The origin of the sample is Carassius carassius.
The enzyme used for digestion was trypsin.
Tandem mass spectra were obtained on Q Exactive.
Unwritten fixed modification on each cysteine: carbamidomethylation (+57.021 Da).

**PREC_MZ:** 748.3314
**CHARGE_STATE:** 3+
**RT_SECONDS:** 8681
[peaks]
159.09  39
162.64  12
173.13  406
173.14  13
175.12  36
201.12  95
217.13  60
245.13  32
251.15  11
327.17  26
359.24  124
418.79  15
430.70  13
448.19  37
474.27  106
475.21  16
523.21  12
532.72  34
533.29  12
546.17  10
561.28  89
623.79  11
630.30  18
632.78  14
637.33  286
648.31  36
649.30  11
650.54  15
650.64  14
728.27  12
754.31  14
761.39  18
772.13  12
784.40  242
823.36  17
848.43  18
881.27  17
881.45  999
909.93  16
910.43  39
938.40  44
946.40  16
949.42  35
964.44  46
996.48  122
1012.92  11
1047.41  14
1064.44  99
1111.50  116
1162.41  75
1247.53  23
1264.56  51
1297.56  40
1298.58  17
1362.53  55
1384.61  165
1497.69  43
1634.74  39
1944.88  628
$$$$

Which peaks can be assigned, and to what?
175.12 is y1; 359.24 is y3; 474.27 is y4; 637.33 is y5; 784.40 is y6; 881.45 is y7; 996.48 is y8; 1111.50 is y9; 649.30 is y10²⁺; 1384.61 is y11; 1497.69 is y12; 1634.74 is y13; 909.93 is y15²⁺; 201.12 is b2; 946.40 is b9; 1362.53 is b12; 1944.88 is y17-H3PO4; 1012.92 is y17-H2O²⁺; 327.17 is b4-H3PO4; 648.31 is b7-H3PO4; 728.27 is b7-H2O; 761.39 is b8-H3PO4; 848.43 is b9-H3PO4; 1264.56 is b12-H3PO4; 632.78 is b12-H3PO4²⁺; 173.13 is a2; 217.13 is internal-PF-CO; 245.13 is internal-PF; 251.15 is internal-HL; 523.21 is internal-DPFY; 159.09 is imm(W)

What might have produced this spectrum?
* SLGS[Phospho]PSHLSWDDPFYDIAR [99%]

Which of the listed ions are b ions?
b2, b9 and b12.

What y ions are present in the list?
y1, y3, y4, y5, y6, y7, y8, y9, y10, y11, y12, y13 and y15.